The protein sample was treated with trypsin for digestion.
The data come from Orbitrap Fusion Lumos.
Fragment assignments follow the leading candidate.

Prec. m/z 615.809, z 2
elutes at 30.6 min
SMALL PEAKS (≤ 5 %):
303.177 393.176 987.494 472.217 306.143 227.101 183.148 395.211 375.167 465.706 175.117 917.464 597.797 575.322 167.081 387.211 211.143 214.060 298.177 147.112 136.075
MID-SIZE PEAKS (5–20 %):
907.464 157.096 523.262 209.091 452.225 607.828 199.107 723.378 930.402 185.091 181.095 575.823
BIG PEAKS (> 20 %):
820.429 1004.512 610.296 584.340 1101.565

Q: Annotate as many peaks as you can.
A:
immonium Y 136.075
internal PS-CO 157.096
internal PS-H2O 167.081
y1+ 175.117
internal PL-CO 183.148
internal PS 185.091
a2+ 199.107
b2-H2O+ 209.091
internal PL 211.143
b2+ 227.101
internal SPL 298.177
b3-H2O+ 306.143
b4-H2O+ 393.176
y3+ 395.211
y4+ 452.225
y5+ 523.262
y6+ 610.296
y7+ 723.378
y8+ 820.429
y9+ 907.464
y10-NH3+ 987.494
y10+ 1004.512
y11+ 1101.565

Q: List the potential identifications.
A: EPPSPLSAGGYR
How sure: confident

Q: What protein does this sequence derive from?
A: RNA-binding protein lark (lark, Q94901), residues 195 to 206.

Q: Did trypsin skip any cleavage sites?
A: It has none.

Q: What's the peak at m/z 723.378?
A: Assignment for m/z 723.378: y7+, i.e. the last 7 residues (LSAGGYR), charge 1+.

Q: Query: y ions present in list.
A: y1, y3, y4, y5, y6, y7, y8, y9, y10 and y11.